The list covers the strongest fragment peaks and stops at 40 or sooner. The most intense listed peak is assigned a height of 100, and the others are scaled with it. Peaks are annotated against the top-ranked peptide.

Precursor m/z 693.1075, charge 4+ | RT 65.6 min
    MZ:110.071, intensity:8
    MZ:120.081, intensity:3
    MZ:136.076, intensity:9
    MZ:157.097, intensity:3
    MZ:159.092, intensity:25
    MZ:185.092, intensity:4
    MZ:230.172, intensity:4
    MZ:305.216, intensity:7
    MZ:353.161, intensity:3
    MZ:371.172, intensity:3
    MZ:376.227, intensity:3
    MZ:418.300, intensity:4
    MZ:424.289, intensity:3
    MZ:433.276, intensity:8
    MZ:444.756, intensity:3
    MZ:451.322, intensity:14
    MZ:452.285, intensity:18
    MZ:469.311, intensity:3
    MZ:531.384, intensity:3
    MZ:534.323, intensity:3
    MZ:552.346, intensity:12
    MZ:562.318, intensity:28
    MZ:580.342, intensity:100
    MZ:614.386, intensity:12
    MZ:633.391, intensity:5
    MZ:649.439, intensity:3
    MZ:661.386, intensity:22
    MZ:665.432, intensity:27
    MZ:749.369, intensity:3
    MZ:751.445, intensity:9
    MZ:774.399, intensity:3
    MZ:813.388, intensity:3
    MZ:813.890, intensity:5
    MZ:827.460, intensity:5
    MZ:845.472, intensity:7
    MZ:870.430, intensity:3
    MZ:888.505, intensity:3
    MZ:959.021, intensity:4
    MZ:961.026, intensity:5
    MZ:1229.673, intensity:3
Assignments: {"562.318": "b2", "159.092": "imm(W)", "661.386": "b3", "451.322": "y1", "614.386": "y2", "136.076": "imm(Y)", "751.445": "y3", "433.276": "b1", "110.071": "imm(H)", "845.472": "b5", "305.216": "whole tag", "827.460": "b5-H2O", "633.391": "a3", "813.890": "y10 2+ 13C", "185.092": "int. PS", "888.505": "y4", "444.756": "y4 2+", "534.323": "a2", "353.161": "int. PSW-H2O", "813.388": "y10 2+", "371.172": "int. PSW", "376.227": "y3 2+", "157.097": "int. PS-CO"}
Top candidate: [+304.2071]-QEVPSWLENMAYEHHYK[+304.2071]
Chance of being right: 99%
Mods: a TMTpro tag on the N-terminus and a TMTpro tag on K17 | Calculated monoisotopic mass: 2768.3878 Da | Mass error: +4.7 ppm | Explained intensity: 49% | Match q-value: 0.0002 | Measured neutral mass: 2768.401 Da | Order not fixed by the main ion series: P4-S5, W6-L7, E8-E13

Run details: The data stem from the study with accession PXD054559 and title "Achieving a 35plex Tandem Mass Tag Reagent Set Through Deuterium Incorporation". Sample source (organism): Homo sapiens. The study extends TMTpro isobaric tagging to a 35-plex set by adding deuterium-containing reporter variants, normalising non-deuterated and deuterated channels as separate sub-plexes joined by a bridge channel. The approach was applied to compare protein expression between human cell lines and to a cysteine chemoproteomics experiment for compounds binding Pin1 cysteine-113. Enzymatic digestion was performed using trypsin. For these spectra the fragmentation method was HCD.